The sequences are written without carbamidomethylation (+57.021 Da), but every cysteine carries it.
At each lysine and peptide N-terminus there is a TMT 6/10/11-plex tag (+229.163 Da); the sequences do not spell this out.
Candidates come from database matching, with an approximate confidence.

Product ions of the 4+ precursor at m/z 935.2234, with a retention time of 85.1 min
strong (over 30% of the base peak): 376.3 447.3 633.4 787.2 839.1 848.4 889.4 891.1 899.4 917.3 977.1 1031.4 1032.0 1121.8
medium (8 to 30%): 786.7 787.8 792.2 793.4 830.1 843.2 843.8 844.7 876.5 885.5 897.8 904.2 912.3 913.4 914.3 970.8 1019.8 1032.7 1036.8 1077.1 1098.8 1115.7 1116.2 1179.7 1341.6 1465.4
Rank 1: AQPLEDLDGFQELFQTPAGASDSVTVEESAK (60%)
Ions assigned:
* 1032.0 = b16^2+
* 891.1 = y6
* 376.3 = y1
* 839.1 = y15^2+
* 889.4 = y16^2+
* 447.3 = y2
* 830.1 = y15-H2O^2+
* 1179.7 = b20^2+
* 792.2 = y5
* 1115.7 = b18^2+

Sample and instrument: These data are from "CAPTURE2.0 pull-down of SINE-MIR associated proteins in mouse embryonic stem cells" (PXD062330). Organism: Mus musculus. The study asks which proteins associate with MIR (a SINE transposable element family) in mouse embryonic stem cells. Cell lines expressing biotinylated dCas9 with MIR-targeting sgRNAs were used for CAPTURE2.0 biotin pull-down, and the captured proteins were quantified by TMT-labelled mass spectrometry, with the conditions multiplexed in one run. Experimental condition: strain: embryonic stem cells; material: cells; extract: CAPTURE2.0 biotin pull-down (biotinylated dCas9 with MIR-targeting sgRNAs). Enzyme: trypsin. Instrument used: Orbitrap Eclipse. Fragmentation used: CID. Fragment tolerance: 0.5 m/z.